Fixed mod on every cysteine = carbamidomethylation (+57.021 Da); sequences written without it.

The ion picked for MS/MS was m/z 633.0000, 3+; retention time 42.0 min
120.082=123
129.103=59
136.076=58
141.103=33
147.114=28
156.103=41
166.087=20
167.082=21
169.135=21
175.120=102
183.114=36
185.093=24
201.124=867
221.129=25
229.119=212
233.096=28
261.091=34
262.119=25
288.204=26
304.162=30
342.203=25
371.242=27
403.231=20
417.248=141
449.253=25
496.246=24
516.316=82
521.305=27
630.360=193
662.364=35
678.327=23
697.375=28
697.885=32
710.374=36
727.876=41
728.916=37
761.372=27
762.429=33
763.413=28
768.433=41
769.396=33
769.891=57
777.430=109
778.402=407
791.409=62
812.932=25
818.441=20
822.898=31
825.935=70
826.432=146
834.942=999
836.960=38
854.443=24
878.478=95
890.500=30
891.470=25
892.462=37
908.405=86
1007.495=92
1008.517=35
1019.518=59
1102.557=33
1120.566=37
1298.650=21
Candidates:
* DIITRYQETFNVIER: 99%
PTMs: none | Monoisotopic mass: 1895.9741 Da | Mass error: +2.1 ppm | Source protein: Delta(3,5)-Delta(2,4)-dienoyl-CoA isomerase, mitochondrial (ECH1, Q13011) | Location: 144-158 | Measured neutral mass: 1895.978 Da
Annotated peaks:
120.082=123 immonium F
129.103=59 unknown
136.076=58 immonium Y
141.103=33 unknown
147.114=28 unknown
156.103=41 unknown
166.087=20 unknown
167.082=21 unknown
169.135=21 unknown
175.120=102 y1
183.114=36 unknown
185.093=24 unknown
201.124=867 a2
221.129=25 unknown
229.119=212 b2
233.096=28 unknown
261.091=34 unknown
262.119=25 internal-FN
288.204=26 unknown
304.162=30 y2
342.203=25 b3
371.242=27 internal-ITR
403.231=20 unknown
417.248=141 y3
449.253=25 unknown
496.246=24 unknown
516.316=82 y4
521.305=27 unknown
630.360=193 y5
662.364=35 unknown
678.327=23 unknown
697.375=28 unknown
697.885=32 unknown
710.374=36 unknown
727.876=41 y11²⁺
728.916=37 unknown
761.372=27 unknown
762.429=33 unknown
763.413=28 unknown
768.433=41 unknown
769.396=33 y12-H2O²⁺
769.891=57 y12-NH3²⁺
777.430=109 y6
778.402=407 y12²⁺
791.409=62 unknown
812.932=25 unknown
818.441=20 unknown
822.898=31 unknown
825.935=70 y13-H2O²⁺
826.432=146 y13-NH3²⁺
834.942=999 y13²⁺
836.960=38 unknown
854.443=24 unknown
878.478=95 y7
890.500=30 unknown
891.470=25 unknown
892.462=37 unknown
908.405=86 unknown
1007.495=92 unknown
1008.517=35 unknown
1019.518=59 b8
1102.557=33 b9-H2O
1120.566=37 b9
1298.650=21 y10

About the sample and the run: Taxon: Homo sapiens. Digestion was done with trypsin. The peptide ions were fragmented by HCD.